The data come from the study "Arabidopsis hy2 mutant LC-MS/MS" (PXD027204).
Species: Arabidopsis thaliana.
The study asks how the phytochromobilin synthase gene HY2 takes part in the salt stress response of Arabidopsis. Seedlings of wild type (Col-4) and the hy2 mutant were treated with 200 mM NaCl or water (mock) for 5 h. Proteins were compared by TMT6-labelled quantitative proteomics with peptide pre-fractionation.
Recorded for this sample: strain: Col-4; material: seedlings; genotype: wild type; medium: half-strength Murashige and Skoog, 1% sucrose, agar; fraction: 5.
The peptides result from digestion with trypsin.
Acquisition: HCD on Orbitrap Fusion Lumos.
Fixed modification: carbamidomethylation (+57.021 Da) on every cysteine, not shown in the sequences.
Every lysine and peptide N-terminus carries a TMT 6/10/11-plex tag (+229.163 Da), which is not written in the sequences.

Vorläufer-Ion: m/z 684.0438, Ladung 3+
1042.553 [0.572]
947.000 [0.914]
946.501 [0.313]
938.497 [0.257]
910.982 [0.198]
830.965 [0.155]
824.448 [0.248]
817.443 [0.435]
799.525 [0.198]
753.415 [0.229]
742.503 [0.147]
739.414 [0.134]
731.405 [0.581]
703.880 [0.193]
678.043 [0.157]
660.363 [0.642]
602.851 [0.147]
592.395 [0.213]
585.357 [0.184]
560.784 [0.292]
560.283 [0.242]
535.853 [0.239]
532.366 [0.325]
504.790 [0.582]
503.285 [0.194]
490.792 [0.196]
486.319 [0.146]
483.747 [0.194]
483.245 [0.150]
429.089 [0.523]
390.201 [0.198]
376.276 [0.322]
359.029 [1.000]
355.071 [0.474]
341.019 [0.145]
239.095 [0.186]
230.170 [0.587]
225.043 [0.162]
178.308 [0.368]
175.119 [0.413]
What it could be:
1. CNFKPVDSVQIER, probability 99%
Modified residues: only the fixed ones
Calculated mass: 2049.1083 Da
Bonds covered: 8 of 12
Observed mass: 2049.110 Da
Fragment assignments:
y1	175.119
tag ion	230.170
b1	390.201
b4++	504.790
b6++	602.851
b7++	660.363
precursor-H2O+++	678.043
b8++	703.880
y6	731.405
b9++	753.415
b10++	817.443
y12++	830.965
y9	1042.553